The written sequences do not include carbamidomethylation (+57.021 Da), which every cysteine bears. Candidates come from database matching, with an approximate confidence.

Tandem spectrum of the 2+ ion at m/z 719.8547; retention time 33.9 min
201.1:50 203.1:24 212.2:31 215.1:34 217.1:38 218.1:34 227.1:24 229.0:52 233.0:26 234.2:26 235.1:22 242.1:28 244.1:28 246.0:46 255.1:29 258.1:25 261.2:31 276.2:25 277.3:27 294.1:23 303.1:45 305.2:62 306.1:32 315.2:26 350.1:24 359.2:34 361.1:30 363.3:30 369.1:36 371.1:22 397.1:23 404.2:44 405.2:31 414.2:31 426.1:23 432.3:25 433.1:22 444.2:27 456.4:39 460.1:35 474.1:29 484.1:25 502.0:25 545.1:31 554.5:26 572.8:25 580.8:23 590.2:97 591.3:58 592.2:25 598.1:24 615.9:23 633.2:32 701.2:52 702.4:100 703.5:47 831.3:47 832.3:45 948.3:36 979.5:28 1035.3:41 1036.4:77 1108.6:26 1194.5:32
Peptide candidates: {"MNGTGFIQGEVSAK": 0.99}
Modified residues: none | Elemental formula: C61H99N17O21S | Mass error: +1.8 ppm | Bond coverage: 6 of 13 | Protein match: Uncharacterized protein YhbE (yhbE, P39132) | Residues: 76-89 | Order not shown by the fragments: M1-N2, T4-F6, I7-Q8, G9-E10, S12-K14
Peaks accounted for:
590.2: y6
305.2: y3
229.0: b2-NH3
831.3: y8
246.0: b2
303.1: b3
404.2: y4
1035.3: b10 or y10
444.2: b5-NH3

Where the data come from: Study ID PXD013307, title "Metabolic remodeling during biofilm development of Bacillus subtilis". The sample derives from Bacillus subtilis subsp. subtilis NCIB 3610 = ATCC 6051 = DSM 10. The enzyme used for digestion was trypsin. Acquired with HCD fragmentation. Low-resolution MS/MS; allow 0.5 m/z on fragment masses.